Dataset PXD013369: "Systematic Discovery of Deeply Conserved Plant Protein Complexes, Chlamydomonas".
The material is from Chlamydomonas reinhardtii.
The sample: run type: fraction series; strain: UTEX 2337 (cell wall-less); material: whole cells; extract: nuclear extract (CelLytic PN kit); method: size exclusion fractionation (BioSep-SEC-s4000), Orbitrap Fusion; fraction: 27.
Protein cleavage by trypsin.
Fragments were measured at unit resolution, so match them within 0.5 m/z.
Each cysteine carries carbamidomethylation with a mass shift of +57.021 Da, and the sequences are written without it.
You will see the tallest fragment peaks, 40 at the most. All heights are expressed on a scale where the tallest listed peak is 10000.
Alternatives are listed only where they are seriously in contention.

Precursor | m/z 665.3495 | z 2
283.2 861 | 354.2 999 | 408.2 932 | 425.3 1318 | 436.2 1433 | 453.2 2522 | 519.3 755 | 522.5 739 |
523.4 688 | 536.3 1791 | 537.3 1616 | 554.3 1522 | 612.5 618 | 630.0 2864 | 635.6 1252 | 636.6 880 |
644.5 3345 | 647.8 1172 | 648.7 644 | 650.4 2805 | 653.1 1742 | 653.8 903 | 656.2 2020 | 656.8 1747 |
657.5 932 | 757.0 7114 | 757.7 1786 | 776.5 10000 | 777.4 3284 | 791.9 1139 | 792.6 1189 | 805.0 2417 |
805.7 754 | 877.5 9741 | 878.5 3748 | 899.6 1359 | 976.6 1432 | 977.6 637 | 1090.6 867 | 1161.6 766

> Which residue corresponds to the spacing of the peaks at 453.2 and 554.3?
The observed gap, 101.1, agrees with the residue mass of threonine (T), 101.0.

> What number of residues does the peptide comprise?
12 residues.

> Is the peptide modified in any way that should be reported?
Nope.

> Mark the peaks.
776.5 y6+, 877.5 y7+, 878.5 y7+ 13C, 777.4 y6+ 13C, 630.0 y11++, 453.2 b5+, 656.2 p-H2O++, 536.3 b6-H2O+, 554.3 b6+, 436.2 b5-NH3+, 976.6 y8+, 899.6 b9+, 425.3 a5+, 354.2 b4+, 1090.6 y9+, 1161.6 y10+, 977.6 y8+ 13C

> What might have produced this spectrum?
APANVTPTFQQR
Estimated confidence: high

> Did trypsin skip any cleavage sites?
No, none.